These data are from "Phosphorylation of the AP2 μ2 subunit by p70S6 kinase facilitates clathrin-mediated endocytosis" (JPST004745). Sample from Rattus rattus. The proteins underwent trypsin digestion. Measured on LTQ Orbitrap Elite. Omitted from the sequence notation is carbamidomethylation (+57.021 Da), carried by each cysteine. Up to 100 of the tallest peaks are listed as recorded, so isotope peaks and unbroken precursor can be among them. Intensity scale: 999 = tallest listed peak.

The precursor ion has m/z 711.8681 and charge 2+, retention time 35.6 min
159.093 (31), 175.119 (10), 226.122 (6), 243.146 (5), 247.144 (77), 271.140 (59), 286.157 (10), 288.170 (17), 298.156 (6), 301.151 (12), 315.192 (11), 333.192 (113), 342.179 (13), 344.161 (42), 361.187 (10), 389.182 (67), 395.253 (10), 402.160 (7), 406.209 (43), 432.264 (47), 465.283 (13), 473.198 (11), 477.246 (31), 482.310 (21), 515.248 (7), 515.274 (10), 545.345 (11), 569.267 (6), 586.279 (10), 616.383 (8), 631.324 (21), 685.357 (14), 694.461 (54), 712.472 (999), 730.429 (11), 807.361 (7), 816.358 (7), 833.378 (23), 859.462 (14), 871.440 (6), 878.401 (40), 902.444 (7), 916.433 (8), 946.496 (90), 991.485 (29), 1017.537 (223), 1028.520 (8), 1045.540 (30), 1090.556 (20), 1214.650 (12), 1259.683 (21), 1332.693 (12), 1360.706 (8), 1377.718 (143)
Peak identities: 333.19 (y2); 432.26 (y3); 545.35 (y4); 616.38 (y5); 730.43 (y6); 859.46 (y7); 946.50 (y8); 1017.54 (y9); 1259.68 (y10); 477.25 (b3); 807.36 (b6); 878.40 (b7); 991.49 (b8); 1090.56 (b9); 286.16 (int(VW)); 159.09 (W immonium)
Putative IDs:
- YK(glut)ASENAIVWK	good
Formula: C66H99N15O20
Calculated mass: 1421.7191 Da
Error: +1.8 ppm
Share of listed intensity explained: 28%
Cleavages seen: 9 of 10
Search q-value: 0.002